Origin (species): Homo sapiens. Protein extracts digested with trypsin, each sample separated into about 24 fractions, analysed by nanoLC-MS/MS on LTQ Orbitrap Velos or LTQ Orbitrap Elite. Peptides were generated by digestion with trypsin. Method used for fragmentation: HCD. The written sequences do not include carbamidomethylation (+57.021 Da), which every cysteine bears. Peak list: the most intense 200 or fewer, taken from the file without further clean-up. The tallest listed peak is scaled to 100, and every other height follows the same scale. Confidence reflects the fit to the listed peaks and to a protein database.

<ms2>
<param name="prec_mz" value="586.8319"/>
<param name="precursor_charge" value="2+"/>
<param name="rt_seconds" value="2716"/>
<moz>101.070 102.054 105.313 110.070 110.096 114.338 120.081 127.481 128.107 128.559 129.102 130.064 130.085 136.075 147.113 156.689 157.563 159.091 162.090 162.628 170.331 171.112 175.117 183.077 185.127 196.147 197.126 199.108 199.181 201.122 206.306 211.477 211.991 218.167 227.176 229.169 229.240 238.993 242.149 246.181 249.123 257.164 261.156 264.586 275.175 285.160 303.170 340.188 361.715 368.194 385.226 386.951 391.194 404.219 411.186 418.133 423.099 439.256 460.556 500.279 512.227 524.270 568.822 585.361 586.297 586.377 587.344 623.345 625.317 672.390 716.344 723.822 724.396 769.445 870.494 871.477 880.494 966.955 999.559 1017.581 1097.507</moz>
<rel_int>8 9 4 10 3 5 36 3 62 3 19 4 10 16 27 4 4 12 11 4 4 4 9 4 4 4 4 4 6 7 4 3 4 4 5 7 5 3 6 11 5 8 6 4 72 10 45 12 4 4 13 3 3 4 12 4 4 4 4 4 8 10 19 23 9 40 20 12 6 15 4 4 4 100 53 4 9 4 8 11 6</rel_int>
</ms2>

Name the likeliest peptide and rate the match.
[+42.0106]-LFTPSPEIVK (0.99)

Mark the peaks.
{"147.11": "y1", "246.18": "y2", "672.39": "y6", "769.45": "y7", "385.23": "y7²⁺", "870.49": "y8", "303.17": "b2", "404.22": "b3", "129.10": "y1-H2O", "130.09": "y1-NH3", "999.56": "y9-H2O", "500.28": "y9-H2O²⁺", "285.16": "b2-H2O", "128.11": "a1", "275.18": "a2", "171.11": "internal TP-CO", "199.11": "internal TP", "249.12": "internal FT", "340.19": "internal PEI", "411.19": "internal PSPE", "439.26": "internal PEIV", "524.27": "internal PSPEI", "102.05": "immonium E", "120.08": "immonium F"}

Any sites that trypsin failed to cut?
Missed cleavages: none.

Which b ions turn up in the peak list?
b2 and b3.

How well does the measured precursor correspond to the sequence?
m/z calculated: 586.8317. Resulting error: +0.3 ppm.

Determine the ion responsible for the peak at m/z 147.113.
m/z 147.113 = y1; the last residue (K), charge 1+.